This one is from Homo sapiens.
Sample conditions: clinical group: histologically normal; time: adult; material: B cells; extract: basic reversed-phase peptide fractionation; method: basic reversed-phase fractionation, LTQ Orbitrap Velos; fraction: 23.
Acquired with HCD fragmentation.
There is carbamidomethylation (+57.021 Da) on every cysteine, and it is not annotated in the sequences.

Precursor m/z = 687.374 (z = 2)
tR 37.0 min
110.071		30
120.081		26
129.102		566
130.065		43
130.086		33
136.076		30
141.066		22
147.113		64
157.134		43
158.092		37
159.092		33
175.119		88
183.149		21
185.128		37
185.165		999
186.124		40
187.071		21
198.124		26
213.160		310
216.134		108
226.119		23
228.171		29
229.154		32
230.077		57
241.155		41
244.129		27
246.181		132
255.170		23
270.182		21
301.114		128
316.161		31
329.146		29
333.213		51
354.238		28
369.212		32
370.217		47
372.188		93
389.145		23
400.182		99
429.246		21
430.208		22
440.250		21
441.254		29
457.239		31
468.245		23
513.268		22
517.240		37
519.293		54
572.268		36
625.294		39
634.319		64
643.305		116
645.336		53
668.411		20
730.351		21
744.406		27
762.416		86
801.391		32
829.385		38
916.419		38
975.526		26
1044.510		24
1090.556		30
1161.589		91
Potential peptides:
  VIADNVKDWSKV (prob. 99%)
Modifications: none
Elemental formula: C62H100N16O19
Calculated monoisotopic mass: 1372.7351 Da
Share of listed intensity explained: 59%
Cleavages seen: 9 of 11
Stretches of unproven order: V1-I2, K11-V12
Ions assigned:
157.13	int. IA-CO
159.09	imm. W
185.13	int. IA
185.17	a2
187.07	int. AD
198.12	int. SK-H2O
213.16	b2
216.13	int. SK
228.17	y2-H2O
229.15	y2-NH3
230.08	int. DN
244.13	int. KD
246.18	y2
301.11	int. ADN
329.15	int. DNV
333.21	y3
389.15	int. DWS
400.18	int. ADNV
430.21	int. KDW
457.24	int. DNVK
513.27	b5
517.24	int. KDWS
519.29	y4
634.32	y5
744.41	y6-H2O
762.42	y6
975.53	y8
1090.56	y9
1161.59	y10